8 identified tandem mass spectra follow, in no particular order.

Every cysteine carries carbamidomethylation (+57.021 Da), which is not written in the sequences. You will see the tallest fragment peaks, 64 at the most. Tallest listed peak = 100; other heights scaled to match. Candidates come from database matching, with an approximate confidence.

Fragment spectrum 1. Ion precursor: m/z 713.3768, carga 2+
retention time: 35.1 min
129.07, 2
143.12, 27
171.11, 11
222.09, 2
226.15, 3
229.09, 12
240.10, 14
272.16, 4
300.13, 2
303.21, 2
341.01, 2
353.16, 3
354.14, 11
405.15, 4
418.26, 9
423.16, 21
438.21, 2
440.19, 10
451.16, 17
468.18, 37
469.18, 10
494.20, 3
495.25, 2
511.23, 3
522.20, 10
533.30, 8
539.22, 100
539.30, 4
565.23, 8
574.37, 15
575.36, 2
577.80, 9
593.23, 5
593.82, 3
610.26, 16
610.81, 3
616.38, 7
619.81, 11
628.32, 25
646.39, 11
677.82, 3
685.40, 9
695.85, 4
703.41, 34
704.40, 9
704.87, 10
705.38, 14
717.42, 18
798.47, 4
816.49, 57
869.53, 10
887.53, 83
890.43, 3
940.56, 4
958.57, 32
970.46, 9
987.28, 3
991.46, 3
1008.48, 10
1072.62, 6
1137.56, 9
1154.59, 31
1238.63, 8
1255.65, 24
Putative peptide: [Gln->pyro-Glu]-QQNNAALERGLTK
Confidence in the match: high, 99%
Close rivals: nothing close
Organism: Homo sapiens
Matched peaks: 539.22 b5, 887.53 y8, 816.49 y7, 468.18 b4, 703.41 y6, 958.57 y9, 143.12 int(GL-CO), 451.16 b4-NH3, 610.26 b6, 574.37 y5, 240.10 b2, 229.09 int(NN), 354.14 b3, 171.11 int(GL), 440.19 a4, 522.20 b5-NH3, 869.53 y8-H2O, 1008.48 b9, 418.26 y4, 685.40 y6-H2O, 1072.62 y10, 593.23 b6-NH3, 798.47 y7-H2O, 940.56 y9-H2O, 272.16 int(GLT), 991.46 b9-NH3, 511.23 a5, 222.09 b2-H2O, 300.13 int(NNA)

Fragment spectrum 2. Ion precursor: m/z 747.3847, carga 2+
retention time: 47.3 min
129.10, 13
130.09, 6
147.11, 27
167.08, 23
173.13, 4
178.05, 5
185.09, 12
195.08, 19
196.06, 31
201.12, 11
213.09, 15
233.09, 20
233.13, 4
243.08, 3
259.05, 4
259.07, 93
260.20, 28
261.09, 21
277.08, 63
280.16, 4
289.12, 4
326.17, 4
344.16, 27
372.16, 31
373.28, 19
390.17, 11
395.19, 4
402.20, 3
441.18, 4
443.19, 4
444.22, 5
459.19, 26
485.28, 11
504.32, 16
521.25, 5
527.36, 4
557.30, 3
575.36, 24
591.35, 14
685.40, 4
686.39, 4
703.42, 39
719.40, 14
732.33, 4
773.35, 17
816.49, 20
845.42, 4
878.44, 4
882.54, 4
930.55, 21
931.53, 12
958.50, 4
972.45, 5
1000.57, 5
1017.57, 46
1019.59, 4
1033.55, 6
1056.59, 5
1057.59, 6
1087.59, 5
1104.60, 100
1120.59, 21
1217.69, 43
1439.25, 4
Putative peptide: EM[Oxidation]ISSNIQAMIIK
Confidence in the match: high, 99%
Close rivals: nothing close
Organism: Homo sapiens
Matched peaks: 1104.60 y10, 259.07 b2-H2O, 277.08 b2, 1017.57 y9, 1217.69 y11, 703.42 y6, 372.16 b3-H2O, 260.20 y2, 147.11 y1, 459.19 b4-H2O, 575.36 y5, 930.55 y8, 373.28 y3, 773.35 b7-H2O, 504.32 y4, 213.09 b2-CH4SO, 129.10 y1-H2O, 390.17 b3, 201.12 int(IS), 130.09 y1-NH3, 444.22 int(IQAM), 972.45 b9-H2O, 1087.59 y10-NH3, 173.13 int(IS-CO), 686.39 y6-NH3, 289.12 int(SSN), 326.17 b3-CH4SO, 402.20 int(ISSN)

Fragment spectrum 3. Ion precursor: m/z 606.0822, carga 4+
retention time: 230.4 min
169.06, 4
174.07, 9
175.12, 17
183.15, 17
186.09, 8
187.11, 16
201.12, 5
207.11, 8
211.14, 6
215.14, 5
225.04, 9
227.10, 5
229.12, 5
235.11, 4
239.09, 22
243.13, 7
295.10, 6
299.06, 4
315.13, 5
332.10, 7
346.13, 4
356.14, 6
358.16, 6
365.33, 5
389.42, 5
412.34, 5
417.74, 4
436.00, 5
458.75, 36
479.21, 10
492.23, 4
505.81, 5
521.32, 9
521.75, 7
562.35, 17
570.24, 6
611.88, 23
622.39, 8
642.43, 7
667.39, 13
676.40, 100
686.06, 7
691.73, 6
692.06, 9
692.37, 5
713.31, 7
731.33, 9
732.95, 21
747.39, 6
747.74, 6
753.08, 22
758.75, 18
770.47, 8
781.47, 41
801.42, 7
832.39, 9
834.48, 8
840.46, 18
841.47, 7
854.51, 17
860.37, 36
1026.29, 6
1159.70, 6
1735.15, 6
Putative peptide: [Carbamyl]-FWKPEEPIEVIRPDIAALVR
Confidence in the match: fairly high, 90%
Close rivals: nothing close
Organism: Homo sapiens
Matched peaks: 676.40 y12^2+, 781.47 y14^2+, 611.88 y11^2+, 732.95 y13^2+, 175.12 y1, 854.51 y8, 562.35 y10^2+, 521.32 y14^3+, 642.43 y6, 356.14 int(PEE), 505.81 y9^2+

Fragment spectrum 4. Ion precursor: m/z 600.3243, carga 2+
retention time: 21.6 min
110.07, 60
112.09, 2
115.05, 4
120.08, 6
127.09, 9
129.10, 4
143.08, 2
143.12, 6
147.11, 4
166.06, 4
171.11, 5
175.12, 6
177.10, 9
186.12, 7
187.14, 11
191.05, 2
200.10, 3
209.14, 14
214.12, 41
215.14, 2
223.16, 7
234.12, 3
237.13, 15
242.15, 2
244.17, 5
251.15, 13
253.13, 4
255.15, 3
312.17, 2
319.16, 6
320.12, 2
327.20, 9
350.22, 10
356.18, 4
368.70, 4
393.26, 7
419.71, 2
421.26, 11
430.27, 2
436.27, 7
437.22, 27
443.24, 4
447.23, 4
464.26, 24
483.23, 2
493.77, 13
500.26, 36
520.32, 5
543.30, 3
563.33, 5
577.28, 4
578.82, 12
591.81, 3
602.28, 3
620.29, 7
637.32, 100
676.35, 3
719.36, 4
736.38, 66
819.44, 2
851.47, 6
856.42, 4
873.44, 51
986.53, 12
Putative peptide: [Carbamyl]-AVLHVHGGGGPR
Confidence in the match: high, 99%
Close rivals: nothing close
Organism: Homo sapiens
Matched peaks: 637.32 y7, 736.38 y8, 110.07 imm. H, 873.44 y9, 214.12 b2, 500.26 y6, 437.22 y9^2+, 464.26 b4, 237.13 int(HV), 209.14 int(HV-CO), 251.15 int(LH), 493.77 y10^2+, 986.53 y10, 350.22 int(VLH), 327.20 b3, 436.27 a4, 620.29 y7-NH3, 186.12 a2, 223.16 int(LH-CO), 175.12 y1, 319.16 y7^2+, 563.33 b5, 368.70 y8^2+, 856.42 y9-NH3, 115.05 b1, 443.24 y5, 719.36 y8-NH3, 591.81 precursor-NH3^2+, 543.30 y11^2+, 255.15 y2-NH3, 312.17 y3-NH3, 483.23 y6-NH3, 112.09 imm. R-NH3

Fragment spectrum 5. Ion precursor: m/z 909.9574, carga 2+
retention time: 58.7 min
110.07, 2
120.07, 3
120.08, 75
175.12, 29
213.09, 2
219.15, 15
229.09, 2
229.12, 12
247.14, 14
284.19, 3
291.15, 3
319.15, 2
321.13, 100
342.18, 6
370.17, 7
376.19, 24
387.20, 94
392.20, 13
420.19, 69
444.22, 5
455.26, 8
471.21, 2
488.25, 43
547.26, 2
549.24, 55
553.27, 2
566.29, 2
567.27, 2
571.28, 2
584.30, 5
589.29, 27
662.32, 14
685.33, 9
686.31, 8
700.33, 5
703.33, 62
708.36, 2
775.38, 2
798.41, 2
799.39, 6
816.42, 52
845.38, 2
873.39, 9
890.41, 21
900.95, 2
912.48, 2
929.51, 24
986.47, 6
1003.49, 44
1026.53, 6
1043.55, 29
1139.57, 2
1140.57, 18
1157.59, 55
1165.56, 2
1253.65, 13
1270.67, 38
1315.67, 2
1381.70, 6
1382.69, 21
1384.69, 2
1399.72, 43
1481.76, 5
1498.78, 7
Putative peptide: [Acetyl]-MFVELNNLLNTTPDR
Confidence in the match: high, 99%
Close rivals: nothing close
Organism: Homo sapiens
Matched peaks: 321.13 b2, 387.20 y3, 120.08 imm. F, 420.19 b3, 703.33 y6, 549.24 b4, 1157.59 y10, 816.42 y7, 1003.49 b8, 488.25 y4, 1399.72 y12, 1270.67 y11, 1043.55 y9, 175.12 y1, 589.29 y5, 929.51 y8, 376.19 int(FVE), 1382.69 y12-NH3, 890.41 b7, 1140.57 y10-NH3, 219.15 int(FV-CO), 662.32 b5, 247.14 int(FV), 392.20 a3, 1253.65 y11-NH3, 229.12 int(VE), 685.33 y6-H2O, 873.39 b7-NH3, 686.31 y6-NH3, 455.26 int(LNNL), 1498.78 y13, 370.17 y3-NH3, 986.47 b8-NH3, 342.18 int(LNN), 1026.53 y9-NH3, 799.39 y7-NH3, 1381.70 y12-H2O, 1481.76 y13-NH3, 471.21 y4-NH3, 1139.57 y10-H2O, 798.41 y7-H2O, 912.48 y8-NH3, 571.28 y5-H2O, 213.09 int(PD), 229.09 int(NN), 900.95 precursor-H2O^2+

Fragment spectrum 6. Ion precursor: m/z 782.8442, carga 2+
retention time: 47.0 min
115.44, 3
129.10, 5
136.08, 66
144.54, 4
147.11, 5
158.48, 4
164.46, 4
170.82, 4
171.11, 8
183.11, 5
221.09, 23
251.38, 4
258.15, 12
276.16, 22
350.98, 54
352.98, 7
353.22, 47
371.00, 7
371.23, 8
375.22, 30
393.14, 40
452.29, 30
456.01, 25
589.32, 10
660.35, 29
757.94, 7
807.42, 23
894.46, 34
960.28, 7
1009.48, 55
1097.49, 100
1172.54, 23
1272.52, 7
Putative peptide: YGGDYDSFADVVQ[Deamidated]K
Confidence in the match: high, 99%
Close rivals: nothing close
Organism: Homo sapiens
Matched peaks: 136.08 imm. Y, 1009.48 y9, 393.14 b4, 894.46 y8, 375.22 y3, 660.35 y6, 807.42 y7, 221.09 b2, 1172.54 y10, 276.16 y2, 258.15 y2-H2O, 589.32 y5, 147.11 y1, 129.10 y1-H2O

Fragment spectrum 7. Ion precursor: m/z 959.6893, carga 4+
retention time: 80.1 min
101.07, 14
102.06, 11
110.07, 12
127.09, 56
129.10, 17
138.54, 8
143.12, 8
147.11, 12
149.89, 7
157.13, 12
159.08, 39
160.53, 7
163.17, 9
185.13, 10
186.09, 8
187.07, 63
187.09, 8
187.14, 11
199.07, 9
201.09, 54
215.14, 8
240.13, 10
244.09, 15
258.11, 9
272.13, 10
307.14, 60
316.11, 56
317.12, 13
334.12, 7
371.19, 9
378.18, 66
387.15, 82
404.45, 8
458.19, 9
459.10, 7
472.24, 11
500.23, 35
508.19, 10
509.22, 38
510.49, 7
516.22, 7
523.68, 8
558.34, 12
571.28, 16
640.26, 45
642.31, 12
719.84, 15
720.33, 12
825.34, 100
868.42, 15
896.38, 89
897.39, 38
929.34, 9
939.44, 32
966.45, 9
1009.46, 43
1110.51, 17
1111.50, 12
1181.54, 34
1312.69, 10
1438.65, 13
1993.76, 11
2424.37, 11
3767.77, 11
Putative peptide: DAEALAAAQQHFNAVSAGLSSNEDGAEATLAGQMMACK
Confidence in the match: fairly high, 90%
Close rivals: nothing close
Organism: Homo sapiens
Matched peaks: 825.34 y7, 896.38 y8, 387.15 b4, 378.18 y3, 187.07 b2, 307.14 y2, 316.11 b3, 201.09 int(AE), 640.26 y5, 1009.46 y9, 159.08 a2, 509.22 y4, 500.23 b5, 1181.54 y11, 1110.51 y10, 129.10 y1-H2O, 571.28 b6, 719.84 b14^2+, 244.09 int(NE), 101.07 imm. Q, 317.12 int(GQM), 147.11 y1, 642.31 b7, 157.13 int(AL-CO), 110.07 imm. H, 102.06 imm. E, 187.14 int(TL-CO), 472.24 a5, 272.13 int(AEA), 185.13 int(AL), 258.11 int(GAE), 186.09 int(NA), 215.14 int(TL)

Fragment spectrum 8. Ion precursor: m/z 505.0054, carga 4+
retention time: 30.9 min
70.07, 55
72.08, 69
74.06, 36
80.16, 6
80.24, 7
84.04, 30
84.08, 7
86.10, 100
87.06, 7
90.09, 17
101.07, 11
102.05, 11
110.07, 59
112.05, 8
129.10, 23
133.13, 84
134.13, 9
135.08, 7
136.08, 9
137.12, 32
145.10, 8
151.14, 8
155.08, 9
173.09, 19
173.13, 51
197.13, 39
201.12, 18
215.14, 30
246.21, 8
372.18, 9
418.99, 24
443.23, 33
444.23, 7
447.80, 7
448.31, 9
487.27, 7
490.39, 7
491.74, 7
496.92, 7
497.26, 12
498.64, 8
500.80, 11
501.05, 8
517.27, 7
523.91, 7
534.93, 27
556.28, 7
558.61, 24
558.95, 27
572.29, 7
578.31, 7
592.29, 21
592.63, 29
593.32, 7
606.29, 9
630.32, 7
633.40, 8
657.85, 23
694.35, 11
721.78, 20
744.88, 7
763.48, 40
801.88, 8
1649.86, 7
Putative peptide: Q[Deamidated]LTANTGHTIHVHYPGNR
Confidence in the match: fairly high, 85%
Close rivals: QLTAN[Deamidated]TGHTIHVHYPGNR (very low, 15%)
Organism: Homo sapiens
Matched peaks, assuming the first: 86.10 imm. L/I, 72.08 imm. V, 110.07 imm. H, 70.07 imm. P, 74.06 imm. T, 443.23 y4, 215.14 a2, 592.63 y16^3+ M+1, 558.95 y15^3+ M+1, 534.93 y14^3+, 558.61 y15^3+, 592.29 y16^3+, 173.09 int(TA), 497.26 y13^3+ M+1, 102.05 a1, 694.35 y12^2+, 155.08 int(PG), 136.08 imm. Y, 372.18 y6^2+, 606.29 y5, 145.10 int(TA-CO), 801.88 y14^2+, 744.88 y13^2+, 630.32 b6, 496.92 y13^3+, 444.23 y11^3+, 87.06 imm. N

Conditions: Sample species: Homo sapiens. The digesting enzyme was trypsin. Acquired with HCD fragmentation.